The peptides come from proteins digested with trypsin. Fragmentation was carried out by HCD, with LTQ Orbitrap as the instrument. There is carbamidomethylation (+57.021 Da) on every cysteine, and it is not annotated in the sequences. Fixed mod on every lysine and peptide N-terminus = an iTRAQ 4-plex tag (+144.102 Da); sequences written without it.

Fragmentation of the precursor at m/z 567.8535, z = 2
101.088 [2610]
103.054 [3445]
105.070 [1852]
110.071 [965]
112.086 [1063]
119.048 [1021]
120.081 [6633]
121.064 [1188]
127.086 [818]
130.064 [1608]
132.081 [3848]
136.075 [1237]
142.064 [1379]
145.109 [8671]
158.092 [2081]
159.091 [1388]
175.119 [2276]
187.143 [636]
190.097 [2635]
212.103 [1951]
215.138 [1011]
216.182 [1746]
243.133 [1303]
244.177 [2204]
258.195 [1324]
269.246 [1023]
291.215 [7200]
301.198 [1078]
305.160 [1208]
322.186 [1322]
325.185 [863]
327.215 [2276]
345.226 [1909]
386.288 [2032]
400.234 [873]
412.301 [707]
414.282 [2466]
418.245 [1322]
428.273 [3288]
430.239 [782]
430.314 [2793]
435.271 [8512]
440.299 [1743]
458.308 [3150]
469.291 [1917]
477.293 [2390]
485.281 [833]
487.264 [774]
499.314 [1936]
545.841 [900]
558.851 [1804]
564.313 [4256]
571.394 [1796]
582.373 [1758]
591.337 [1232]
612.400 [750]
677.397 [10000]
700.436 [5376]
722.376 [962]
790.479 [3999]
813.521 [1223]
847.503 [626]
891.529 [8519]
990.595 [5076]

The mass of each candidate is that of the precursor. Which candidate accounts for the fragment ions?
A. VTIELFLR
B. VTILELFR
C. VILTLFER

VTILELFR, listed as B. Matched b and y fragment ions: 10 for A, 13 for B and 5 for C.

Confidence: very strong
Matched peaks:
- 112.086: imm R-NH3
- 120.081: imm F
- 145.109: cleaved tag
- 158.092: y1-NH3
- 175.119: y1
- 187.143: int. TI-CO
- 215.138: int. TI
- 216.182: a1
- 243.133: int. LE
- 244.177: b1
- 305.160: y2-NH3
- 322.186: y2
- 327.215: b2-H2O
- 345.226: b2
- 418.245: y3-NH3
- 430.314: a3
- 435.271: y3
- 440.299: b3-H2O
- 458.308: b3
- 558.851: p-H2O++
- 564.313: y4
- 571.394: b4
- 677.397: y5
- 700.436: b5
- 790.479: y6
- 813.521: b6
- 891.529: y7